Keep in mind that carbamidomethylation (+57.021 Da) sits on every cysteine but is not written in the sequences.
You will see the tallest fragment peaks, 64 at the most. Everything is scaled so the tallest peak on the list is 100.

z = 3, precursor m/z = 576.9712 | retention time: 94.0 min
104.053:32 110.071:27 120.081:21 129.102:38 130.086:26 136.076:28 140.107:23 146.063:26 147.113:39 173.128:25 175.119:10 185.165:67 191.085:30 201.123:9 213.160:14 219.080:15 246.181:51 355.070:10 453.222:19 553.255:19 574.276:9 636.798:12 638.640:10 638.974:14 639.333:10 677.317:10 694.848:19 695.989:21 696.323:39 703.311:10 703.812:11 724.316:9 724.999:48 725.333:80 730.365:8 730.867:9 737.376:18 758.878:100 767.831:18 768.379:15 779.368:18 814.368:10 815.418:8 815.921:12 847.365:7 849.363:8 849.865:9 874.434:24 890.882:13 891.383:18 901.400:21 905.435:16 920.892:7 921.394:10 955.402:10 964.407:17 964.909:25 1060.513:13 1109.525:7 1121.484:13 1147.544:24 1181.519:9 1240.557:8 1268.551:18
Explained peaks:
* 175.12 = y1
* 553.26 = y4
* 737.38 = y5
* 874.43 = y6
* 1060.51 = y7
* 1147.54 = y8
* 574.28 = y8^2
* 694.85 = y10^2
* 730.37 = y11^2
* 758.88 = y12^2
* 815.42 = y13^2
* 213.16 = b2
* 185.17 = a2
* 110.07 = imm. H
* 120.08 = imm. F
* 730.87 = y11^2 iso1
* 815.92 = y13^2 iso1
Peptide: VIGAGK(prop)SWHK(prop)ACFR (85%)
Explained intensity: 30%
Cleavages seen: 10 of 13
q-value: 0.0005
From protein: Cysteine and glycine-rich protein 1 (CSRP1, P21291)
Organism: Homo sapiens
Observed mass: 1727.892 Da
Residues the ladder does not order: G5-K6, A11-F13

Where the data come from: The study covers Escherichia coli and Homo sapiens. Sample details: strain: A549; material: cells; treatment: 4% formaldehyde fixation; dose: 1 mM labeling reagent; time: 30 min labeling; medium: Ham's F-12K with 10% FBS. Protein cleavage by trypsin. Measured on Orbitrap Eclipse (HCD).